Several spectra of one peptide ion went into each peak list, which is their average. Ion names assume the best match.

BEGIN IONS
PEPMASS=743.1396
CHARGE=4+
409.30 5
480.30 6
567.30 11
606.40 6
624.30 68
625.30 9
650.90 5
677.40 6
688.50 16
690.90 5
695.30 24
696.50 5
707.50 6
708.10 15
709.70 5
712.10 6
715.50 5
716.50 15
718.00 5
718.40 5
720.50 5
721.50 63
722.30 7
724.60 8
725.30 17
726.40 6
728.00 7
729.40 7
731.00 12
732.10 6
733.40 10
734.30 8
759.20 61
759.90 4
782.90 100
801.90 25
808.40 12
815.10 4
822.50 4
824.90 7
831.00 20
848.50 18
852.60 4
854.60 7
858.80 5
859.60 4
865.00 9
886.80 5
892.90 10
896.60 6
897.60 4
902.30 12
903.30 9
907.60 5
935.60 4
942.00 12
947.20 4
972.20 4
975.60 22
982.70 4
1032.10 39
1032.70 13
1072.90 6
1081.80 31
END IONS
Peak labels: {"409.30": "y3", "480.30": "y4", "567.30": "y5", "624.30": "y6", "695.30": "y7", "808.40": "y8", "907.60": "y9", "947.20": "b18++", "975.60": "b19++", "1032.10": "b20++", "688.50": "b20+++", "1081.80": "b21++", "759.20": "b22+++", "782.90": "b23+++", "801.90": "b24+++", "831.00": "b25+++", "892.90": "b27+++", "942.00": "b28+++", "677.40": "y7-H2O", "848.50": "y24+++ or b26-H2O+++", "625.30": "y6 M+1"}
Assignment: VAEGAVQHFITDDKPNVAGIVLAGSADFK, near certain, 99%
Modified residues: none; Formula: C133H209N35O42; Source protein: Eukaryotic peptide chain release factor subunit 1 (sup45, P79063); Protein's organism: Schizosaccharomyces pombe; Stretches of unproven order: V1-A18

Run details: The sample material stems from Schizosaccharomyces pombe. These are CID spectra. Fragments were measured at unit resolution, so match them within 0.5 m/z.